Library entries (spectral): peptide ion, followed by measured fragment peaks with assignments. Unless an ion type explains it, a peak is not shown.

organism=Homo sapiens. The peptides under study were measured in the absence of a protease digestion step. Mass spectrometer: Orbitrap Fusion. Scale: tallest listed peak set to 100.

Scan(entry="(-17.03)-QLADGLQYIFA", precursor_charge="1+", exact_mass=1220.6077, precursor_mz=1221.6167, data=[(197.1290, 2, "a2"), (225.1235, 2, "b2"), (244.0926, 10, "int(ADG)"), (264.1344, 3, "int(QY-CO)"), (268.1647, 3, "a3"), (292.1290, 4, "int(QY)"), (296.1597, 6, "b3"), (299.1704, 2, "int(GLQ)"), (405.2131, 3, "int(LQY)"), (411.1882, 4, "b4"), (414.1960, 2, "int(DGLQ)"), (468.2083, 28, "b5"), (553.2976, 9, "a6"), (581.2928, 13, "b6"), (691.3392, 2, "b7-H2O"), (709.3508, 15, "b7"), (854.4019, 3, "b8-H2O"), (872.4131, 54, "b8"), (985.4983, 100, "b9"), (1132.5664, 32, "b10"), (1203.5972, 4, "p-H2O")])
Posterior probability: 0.99

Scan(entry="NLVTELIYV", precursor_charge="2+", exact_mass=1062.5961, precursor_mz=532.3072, data=[(86.0965, 100, "imm L/I"), (102.0555, 10, "imm E"), (118.0868, 24, "y1"), (136.0766, 64, "imm Y"), (200.1411, 44, "a2"), (228.1353, 19, "b2"), (243.1356, 17, "int(EL)"), (281.1519, 35, "y2"), (327.2042, 19, "b3"), (539.2836, 14, "b5-H2O"), (670.3777, 22, "b6"), (783.4634, 34, "b7"), (946.5300, 11, "b8")])
Posterior probability: 0.99